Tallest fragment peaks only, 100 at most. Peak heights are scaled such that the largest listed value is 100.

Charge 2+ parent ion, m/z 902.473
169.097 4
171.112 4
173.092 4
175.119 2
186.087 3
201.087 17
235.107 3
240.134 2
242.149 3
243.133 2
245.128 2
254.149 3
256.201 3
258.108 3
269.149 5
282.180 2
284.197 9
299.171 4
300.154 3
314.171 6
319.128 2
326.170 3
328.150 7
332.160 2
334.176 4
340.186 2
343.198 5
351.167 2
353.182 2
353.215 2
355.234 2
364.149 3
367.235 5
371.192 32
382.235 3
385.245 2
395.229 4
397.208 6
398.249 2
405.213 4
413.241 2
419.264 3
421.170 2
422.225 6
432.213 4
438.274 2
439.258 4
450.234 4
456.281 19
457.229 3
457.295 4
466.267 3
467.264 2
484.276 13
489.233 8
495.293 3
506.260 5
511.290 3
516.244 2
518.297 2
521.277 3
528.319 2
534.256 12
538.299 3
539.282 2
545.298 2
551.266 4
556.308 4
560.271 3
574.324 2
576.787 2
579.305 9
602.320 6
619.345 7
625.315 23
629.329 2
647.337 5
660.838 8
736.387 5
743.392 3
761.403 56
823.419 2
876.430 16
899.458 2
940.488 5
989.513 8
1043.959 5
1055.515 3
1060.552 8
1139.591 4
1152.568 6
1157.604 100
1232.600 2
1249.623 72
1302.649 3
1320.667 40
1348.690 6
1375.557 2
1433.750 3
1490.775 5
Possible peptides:
1. AELGIYPAIDPLESTSK (99%)
Modified residues: none
Elemental formula: C81H130N18O28
Theoretical neutral mass: 1802.9302 Da
Cleavages seen: 11 of 16
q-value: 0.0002
From protein: ATP synthase subunit beta (atpD, O67828)
Position in protein: 341-357
Protein's organism: Aquifex aeolicus
Residues whose order the peaks leave open: A1-E2, P11-L12, S14-K17
Fragment assignments: y11 (1157.604), y7 (761.403), y12 (1320.667), b4 (371.192), a5 (456.281), b2 (201.087), y8 (876.430), b5 (484.276), y11^2 (579.305), int. LGI (284.197), y10 (1060.552), y9 (989.513), y12^2 (660.838), a6 (619.345), b3 (314.171), int. PAID (397.208), y4 (422.225), b6 (647.337), y14 (1490.775), a4 (343.198), a2 (173.092), y11-H2O (1139.591), y5 (551.266), int. LG (171.112), int. IDPL (439.258), int. PA (169.097), int. GIY (334.176), b5-H2O (466.267), int. IDP (326.170), y7-H2O (743.392), y12-H2O (1302.649), y13 (1433.750), int. ELG (300.154), b4-H2O (353.182), int. PAI (282.180), b6-H2O (629.329), int. YPA (332.160), int. PLE (340.186), int. ELGI (413.241), int. EL (243.133)

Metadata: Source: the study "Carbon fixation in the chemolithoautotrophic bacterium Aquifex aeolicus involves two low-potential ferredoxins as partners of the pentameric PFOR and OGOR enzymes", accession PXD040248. Sample species: Aquifex aeolicus. The sample: strain: VF5; material: cells; medium: SME mineral medium with thiosulfate under H2/CO2; time: late exponential phase; extract: total protein extract (5% SDS), S-Trap digestion. Digestion protease: trypsin. Mass spectrometer Q Exactive, fragmentation HCD.